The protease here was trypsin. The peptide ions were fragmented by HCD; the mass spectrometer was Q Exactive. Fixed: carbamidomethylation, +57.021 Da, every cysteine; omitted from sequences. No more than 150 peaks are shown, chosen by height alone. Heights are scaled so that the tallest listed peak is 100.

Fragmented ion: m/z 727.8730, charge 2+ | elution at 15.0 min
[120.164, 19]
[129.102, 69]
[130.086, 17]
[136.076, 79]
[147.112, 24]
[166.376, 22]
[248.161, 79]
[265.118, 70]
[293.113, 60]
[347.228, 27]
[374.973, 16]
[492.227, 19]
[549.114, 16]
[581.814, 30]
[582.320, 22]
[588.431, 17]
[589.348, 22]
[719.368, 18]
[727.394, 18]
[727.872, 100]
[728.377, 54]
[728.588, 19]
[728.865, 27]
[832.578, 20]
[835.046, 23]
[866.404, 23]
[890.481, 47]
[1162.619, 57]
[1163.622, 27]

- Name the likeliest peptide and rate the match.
  YESGKDSVLEVTK
Conf.: very high
Alternative assignments: none found

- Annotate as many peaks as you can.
  147.11: y1
248.16: y2
347.23: y3
589.35: y5
890.48: y8
1162.62: y11
581.81: y11^2
293.11: b2
866.40: b8
129.10: y1-H2O
130.09: y1-NH3
265.12: a2
719.37: prec-NH3^2
727.87: prec^2
136.08: imm. Y
582.32: y11^2+i
728.38: prec^2+i
1163.62: y11+i

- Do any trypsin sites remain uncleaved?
  The sequence shows 1: after K5.

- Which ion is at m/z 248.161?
  Peak at m/z 248.161, assigned y2: the last 2 residues (TK), charge 1+.